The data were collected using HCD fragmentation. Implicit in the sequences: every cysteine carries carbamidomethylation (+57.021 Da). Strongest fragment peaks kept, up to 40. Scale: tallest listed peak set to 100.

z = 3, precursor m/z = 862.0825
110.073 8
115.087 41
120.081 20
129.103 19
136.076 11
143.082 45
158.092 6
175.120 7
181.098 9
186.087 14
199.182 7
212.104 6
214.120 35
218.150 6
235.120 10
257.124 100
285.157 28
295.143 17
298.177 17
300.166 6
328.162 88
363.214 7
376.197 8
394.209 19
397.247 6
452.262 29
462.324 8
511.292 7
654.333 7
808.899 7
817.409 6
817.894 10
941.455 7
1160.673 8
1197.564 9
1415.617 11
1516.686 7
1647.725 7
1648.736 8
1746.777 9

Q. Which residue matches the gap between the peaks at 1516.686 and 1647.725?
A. Here the gap is 131.039, a match for methionine (M) with its residue mass of 131.040.

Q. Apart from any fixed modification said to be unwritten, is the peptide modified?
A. Yes. On the peptide: carbamylation on the N-terminus.

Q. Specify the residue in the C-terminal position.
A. Alanine, A.

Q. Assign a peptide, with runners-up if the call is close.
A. [Carbamyl]-VNAVNPTVVMTSMGQATWSDPHKA [99%]

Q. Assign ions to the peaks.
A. imm(H) 110.073 | a1 115.087 | b1 143.082 | internal-NA-CO 158.092 | internal-NA 186.087 | internal-NP 212.104 | internal-VN 214.120 | y2 218.150 | internal-PH 235.120 | b2 257.124 | internal-NAV 285.157 | internal-PTV 298.177 | a3 300.166 | b3 328.162 | internal-PHK 363.214 | internal-PTVV 397.247 | y4 452.262 | y8 941.455 | y11 1197.564 | y14 1516.686 | y15 1647.725 | y15 iso1 1648.736